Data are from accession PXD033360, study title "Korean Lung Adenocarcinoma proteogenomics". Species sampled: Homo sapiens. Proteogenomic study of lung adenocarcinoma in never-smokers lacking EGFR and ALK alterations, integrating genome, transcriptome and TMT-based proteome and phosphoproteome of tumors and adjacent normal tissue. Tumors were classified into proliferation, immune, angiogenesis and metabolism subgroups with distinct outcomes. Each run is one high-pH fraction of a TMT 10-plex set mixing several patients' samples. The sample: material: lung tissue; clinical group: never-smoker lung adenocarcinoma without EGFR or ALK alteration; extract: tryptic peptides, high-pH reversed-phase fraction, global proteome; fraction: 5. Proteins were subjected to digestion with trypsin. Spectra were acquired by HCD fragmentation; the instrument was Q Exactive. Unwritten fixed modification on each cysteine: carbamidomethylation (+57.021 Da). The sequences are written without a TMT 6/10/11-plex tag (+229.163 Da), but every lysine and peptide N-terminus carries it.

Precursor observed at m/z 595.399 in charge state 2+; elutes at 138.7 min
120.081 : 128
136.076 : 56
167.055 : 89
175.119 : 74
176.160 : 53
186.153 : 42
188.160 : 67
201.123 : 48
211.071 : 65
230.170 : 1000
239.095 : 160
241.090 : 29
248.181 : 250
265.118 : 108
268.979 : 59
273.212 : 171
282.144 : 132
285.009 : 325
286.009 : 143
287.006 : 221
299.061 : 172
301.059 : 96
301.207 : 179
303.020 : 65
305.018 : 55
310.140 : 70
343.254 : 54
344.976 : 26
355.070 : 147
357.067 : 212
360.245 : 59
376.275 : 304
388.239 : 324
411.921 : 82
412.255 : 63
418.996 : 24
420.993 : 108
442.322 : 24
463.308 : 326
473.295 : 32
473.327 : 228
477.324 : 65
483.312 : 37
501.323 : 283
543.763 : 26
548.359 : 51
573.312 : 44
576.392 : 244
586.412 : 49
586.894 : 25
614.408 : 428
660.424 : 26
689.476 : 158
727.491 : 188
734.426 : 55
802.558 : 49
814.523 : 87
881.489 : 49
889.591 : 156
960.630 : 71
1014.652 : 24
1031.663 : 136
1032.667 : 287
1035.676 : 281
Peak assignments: 230.170 [cleaved tag], 614.408 [b4], 463.308 [y2], 388.239 [b2], 376.275 [y1], 501.323 [b3], 576.392 [y3], 473.327 [a3], 727.491 [b5], 301.207 [b1], 273.212 [a1], 689.476 [y4], 889.591 [y6], 814.523 [b6], 360.245 [a2], 586.412 [a4], 802.558 [y5], 483.312 [b3-H2O]
Peptide call: ASILLSK, 0.90 or ASLLLSK, 0.05
Modified residues: only the fixed ones; Molecular formula: C49[13C]8H102N10[15N]2O14; Calculated mass: 1188.7848 Da; Share of listed intensity explained: 49%; Cleavages seen: 6 of 6; Neutral mass: 1188.783 Da